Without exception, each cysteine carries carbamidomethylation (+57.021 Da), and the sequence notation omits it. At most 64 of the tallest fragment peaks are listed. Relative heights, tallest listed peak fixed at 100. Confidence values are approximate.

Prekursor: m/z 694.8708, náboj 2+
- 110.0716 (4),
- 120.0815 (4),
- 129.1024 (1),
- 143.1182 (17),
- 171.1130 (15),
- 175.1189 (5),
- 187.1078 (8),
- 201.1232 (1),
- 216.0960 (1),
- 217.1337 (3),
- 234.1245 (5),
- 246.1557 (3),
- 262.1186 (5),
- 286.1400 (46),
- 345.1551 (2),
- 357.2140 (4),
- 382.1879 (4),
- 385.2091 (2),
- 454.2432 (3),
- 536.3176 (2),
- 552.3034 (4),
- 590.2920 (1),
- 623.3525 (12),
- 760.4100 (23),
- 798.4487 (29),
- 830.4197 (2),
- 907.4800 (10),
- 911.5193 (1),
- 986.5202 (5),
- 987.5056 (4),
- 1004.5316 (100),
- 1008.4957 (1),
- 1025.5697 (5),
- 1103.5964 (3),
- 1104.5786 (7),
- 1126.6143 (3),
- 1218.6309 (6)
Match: GIDVPFHSTFLR
Reliability: almost certain
PTMs: none
Chemical formula: C65H97N17O17
Theoretical neutral mass: 1387.7248 Da
Precursor mass error: +1.6 ppm
Matched intensity: 78%
Bond coverage: 8 of 11
Observed mass: 1387.727 Da
Peak identities: 1004.5316 = y8, 286.1400 = b3, 760.4100 = y6, 143.1182 = a2, 171.1130 = b2, 623.3525 = y5, 907.4800 = y7, 1218.6309 = y10, 175.1189 = y1, 986.5202 = y8-H2O, 552.3034 = y9 2+, 357.2140 = a4, 120.0815 = F immonium, 382.1879 = internal PFH, 110.0716 = H immonium, 987.5056 = y8-NH3, 454.2432 = y7 2+, 1103.5964 = y9, 536.3176 = y4, 385.2091 = b4

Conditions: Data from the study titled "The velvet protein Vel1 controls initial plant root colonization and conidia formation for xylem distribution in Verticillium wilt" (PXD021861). In terms of species, the sample is from Verticillium dahliae JR2. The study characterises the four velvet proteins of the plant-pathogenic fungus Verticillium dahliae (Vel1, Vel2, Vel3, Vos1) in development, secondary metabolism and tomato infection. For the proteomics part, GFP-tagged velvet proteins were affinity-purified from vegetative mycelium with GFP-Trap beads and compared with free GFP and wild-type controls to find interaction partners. Sample conditions: strain: JR2; material: mycelium; medium: potato dextrose medium; time: 72 h growth; extract: GFP-Trap affinity pull-down. Cleavage enzyme: trypsin. MS used: Q Exactive HF. Processing: isotope clusters collapsed and converted to charge 1; other peaks left as measured.